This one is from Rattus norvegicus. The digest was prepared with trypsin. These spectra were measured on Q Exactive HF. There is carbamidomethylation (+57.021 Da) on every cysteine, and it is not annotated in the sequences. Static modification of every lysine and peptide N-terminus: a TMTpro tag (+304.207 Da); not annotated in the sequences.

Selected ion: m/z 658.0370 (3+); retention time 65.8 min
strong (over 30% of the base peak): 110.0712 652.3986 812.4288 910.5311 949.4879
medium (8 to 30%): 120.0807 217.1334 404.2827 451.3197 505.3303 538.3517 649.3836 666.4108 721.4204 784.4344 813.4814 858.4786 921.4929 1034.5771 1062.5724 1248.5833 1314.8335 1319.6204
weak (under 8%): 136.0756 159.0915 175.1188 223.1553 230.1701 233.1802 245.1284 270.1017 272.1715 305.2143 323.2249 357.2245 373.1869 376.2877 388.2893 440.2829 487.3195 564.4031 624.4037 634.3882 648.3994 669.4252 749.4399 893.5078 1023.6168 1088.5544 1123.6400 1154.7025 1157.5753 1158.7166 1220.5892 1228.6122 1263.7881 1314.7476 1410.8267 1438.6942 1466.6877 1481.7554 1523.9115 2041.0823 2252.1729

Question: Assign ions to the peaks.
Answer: y1 +K = 451.3197, y2 +S = 538.3517, y3 +Q = 666.4108, y4 +F = 813.4814, y5 +P = 910.5311, y6 +L = 1023.6168, b1 +V = 404.2827, b2 +T = 505.3303, b3 +F = 652.3986, b4 +C = 812.4288, b5 +H = 949.4879, b6 +L = 1062.5724, y3-H2O = 648.3994, y3-NH3 = 649.3836, y5-NH3 = 893.5078, b2-H2O = 487.3195, b3-H2O = 634.3882, a1 = 376.2877, a3 = 624.4037, a4 = 784.4344, a5 = 921.4929, a6 = 1034.5771, internal-PF-CO = 217.1334, internal-PF = 245.1284, internal-PFQ = 373.1869, immonium H = 110.0712, immonium F = 120.0807, cleaved tag = 305.2143

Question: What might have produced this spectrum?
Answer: {"VTFCHLPFQSK": "99%"}

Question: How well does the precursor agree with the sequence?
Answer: The theoretical m/z is 658.0372, which gives an error of -0.3 ppm.